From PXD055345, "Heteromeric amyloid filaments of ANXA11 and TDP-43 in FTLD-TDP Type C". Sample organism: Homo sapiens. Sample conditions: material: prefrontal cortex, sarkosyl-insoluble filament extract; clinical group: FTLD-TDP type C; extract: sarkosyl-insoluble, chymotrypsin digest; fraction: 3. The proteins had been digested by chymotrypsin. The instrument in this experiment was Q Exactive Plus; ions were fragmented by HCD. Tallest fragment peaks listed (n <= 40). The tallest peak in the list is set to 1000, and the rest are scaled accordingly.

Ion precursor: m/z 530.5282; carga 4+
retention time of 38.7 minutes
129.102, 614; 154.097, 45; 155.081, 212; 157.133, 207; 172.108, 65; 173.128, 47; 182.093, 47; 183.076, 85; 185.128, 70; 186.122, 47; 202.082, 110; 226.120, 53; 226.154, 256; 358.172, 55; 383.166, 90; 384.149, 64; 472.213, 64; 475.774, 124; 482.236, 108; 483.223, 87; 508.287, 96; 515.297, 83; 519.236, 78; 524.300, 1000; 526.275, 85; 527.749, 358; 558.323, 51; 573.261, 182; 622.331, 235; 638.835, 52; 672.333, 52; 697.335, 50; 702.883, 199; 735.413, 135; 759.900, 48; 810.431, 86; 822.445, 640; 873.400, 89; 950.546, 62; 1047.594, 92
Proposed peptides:
- QASNVTNKNDPKSINSRVF (prob. 99%)
Theoretical neutral mass: 2118.0818 Da | Share of listed intensity explained: 71% | Bond coverage: 10 of 18 | Source protein: RNA-binding protein Raly (RALY, Q9UKM9) | Location: 6-24 | Observed mass: 2118.084 Da | Residues whose order the peaks leave open: Q1-V5, N9-D10, S16-F19
Peak assignments: 172.108 = a2+, 182.093 = b2-H2O+, 183.076 = b2-NH3+, 202.082 = int. SN, 226.154 = int. PK, 358.172 = int. KND, 383.166 = b4-H2O+, 384.149 = b4-NH3+, 472.213 = int. NKND, 475.774 = y8++, 482.236 = b5-H2O+, 483.223 = b5-NH3+, 508.287 = y4+, 515.297 = y9-H2O++, 524.300 = y9++, 526.275 = precursor-NH3++++, 527.749 = b10-H2O++, 622.331 = y5+, 638.835 = y11++, 702.883 = y12++, 735.413 = y6+, 759.900 = y13++, 810.431 = y14++, 822.445 = y7+, 950.546 = y8+, 1047.594 = y9+